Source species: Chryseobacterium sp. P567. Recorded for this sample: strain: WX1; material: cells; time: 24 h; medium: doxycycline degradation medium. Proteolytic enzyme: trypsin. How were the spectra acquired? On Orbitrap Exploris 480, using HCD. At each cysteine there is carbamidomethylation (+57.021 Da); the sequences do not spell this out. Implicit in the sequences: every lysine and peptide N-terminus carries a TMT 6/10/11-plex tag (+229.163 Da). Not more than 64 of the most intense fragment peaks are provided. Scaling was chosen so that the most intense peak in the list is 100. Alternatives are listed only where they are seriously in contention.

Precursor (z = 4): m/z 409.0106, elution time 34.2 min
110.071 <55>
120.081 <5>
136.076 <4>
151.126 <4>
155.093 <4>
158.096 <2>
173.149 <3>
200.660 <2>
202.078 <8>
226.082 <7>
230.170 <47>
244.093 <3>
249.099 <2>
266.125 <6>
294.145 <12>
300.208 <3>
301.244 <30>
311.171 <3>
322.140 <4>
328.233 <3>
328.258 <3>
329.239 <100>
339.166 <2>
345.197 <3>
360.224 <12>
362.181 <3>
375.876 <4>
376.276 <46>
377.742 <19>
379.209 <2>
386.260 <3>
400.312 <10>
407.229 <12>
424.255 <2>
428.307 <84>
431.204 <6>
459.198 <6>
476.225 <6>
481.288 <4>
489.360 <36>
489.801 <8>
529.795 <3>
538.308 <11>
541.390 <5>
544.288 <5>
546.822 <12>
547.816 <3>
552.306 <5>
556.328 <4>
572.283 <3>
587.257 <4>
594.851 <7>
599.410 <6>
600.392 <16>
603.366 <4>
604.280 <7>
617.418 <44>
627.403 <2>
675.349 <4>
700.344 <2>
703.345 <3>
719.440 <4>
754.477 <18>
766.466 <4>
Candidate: VVLD[Dehydrated]QLHQLK
Assignment confidence: strong, 90%
Alternatives: nothing close
Modifications: dehydration on D4
Chemical formula: C70[13C]8H131N17[15N]2O18
Calculated monoisotopic mass: 1632.0129 Da
Precursor mass error: +0.3 ppm
Share of listed intensity explained: 77%
Neutral mass: 1632.013 Da
Order not fixed by the main ion series: D4-Q5
Ion assignments:
110.07 imm H
226.08 D[Dehydrated]Q internal
230.17 tag ion
266.13 HQ internal
301.24 a1
329.24 b1
339.17 LD[Dehydrated]Q internal
376.28 y1
377.74 y4++
379.21 QLH internal
400.31 a2
428.31 b2
476.23 D[Dehydrated]QLH internal
489.36 y2
489.80 y6-NH3++
538.31 y7-NH3++
541.39 b3
546.82 y7++
594.85 y8-NH3++
599.41 y3-H2O
600.39 y3-NH3
603.37 y8++
617.42 y3
754.48 y4
766.47 b5